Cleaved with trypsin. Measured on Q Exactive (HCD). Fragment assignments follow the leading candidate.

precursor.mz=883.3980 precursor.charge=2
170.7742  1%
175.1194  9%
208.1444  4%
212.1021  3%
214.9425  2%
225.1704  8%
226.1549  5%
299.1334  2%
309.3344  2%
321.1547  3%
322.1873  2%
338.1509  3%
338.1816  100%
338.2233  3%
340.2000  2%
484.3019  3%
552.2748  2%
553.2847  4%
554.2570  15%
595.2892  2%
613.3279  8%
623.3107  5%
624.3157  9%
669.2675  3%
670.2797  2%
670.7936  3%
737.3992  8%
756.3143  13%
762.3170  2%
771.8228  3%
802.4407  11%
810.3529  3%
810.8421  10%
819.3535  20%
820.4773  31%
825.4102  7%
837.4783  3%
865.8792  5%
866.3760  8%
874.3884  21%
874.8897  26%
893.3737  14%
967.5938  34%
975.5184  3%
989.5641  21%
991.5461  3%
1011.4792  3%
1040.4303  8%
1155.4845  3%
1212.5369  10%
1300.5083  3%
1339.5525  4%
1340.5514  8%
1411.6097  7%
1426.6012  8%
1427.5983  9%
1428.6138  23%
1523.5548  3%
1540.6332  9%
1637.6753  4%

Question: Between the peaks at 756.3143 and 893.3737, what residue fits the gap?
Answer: Difference 137.0594, in line with histidine (H) (residue mass 137.0589).

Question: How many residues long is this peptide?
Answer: Its length is 15 residues.

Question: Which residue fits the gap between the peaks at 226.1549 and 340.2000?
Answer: The observed gap, 114.0451, agrees with the residue mass of asparagine (N), 114.0429.

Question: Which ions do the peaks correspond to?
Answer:
y(1): 175.12
y(2): 338.18
y(4): 554.26
y(6): 756.31
y(7): 893.37
y(8): 1040.43
y(11): 1339.55
y(11)++: 670.28
y(12): 1426.60
y(13): 1540.63
y(14): 1637.68
y(14)++: 819.35
b(2): 226.15
b(3): 340.20
b(11): 1212.54
b(13): 1428.61
y(2)-NH3: 321.15
y(13)-NH3++: 762.32
y(14)-H2O++: 810.35
y(14)-NH3++: 810.84
b(2)-H2O: 208.14
b(3)-H2O: 322.19
b(6)-NH3: 595.29
b(13)-NH3: 1411.61
parent-H2O++: 874.39
parent-NH3++: 874.89
internal PN: 212.10
internal PNS: 299.13
y(12) M+1: 1427.60

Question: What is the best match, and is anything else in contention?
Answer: KPNSGQNFHSDTDYR
Conf.: 99%

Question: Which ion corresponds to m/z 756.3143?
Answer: m/z 756.3143 is y(6): the last 6 residues (SDTDYR), charge 1+.

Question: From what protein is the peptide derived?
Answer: ubiquitinyl hydrolase 1 (Otud4, A0ABK0LA32), residues 346 to 360 (shared; other genes: 1).

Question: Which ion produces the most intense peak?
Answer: It is y(2) at m/z 338.1816: the last 2 residues (YR), charge 1+.

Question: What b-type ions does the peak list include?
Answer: b2, b3, b11 and b13.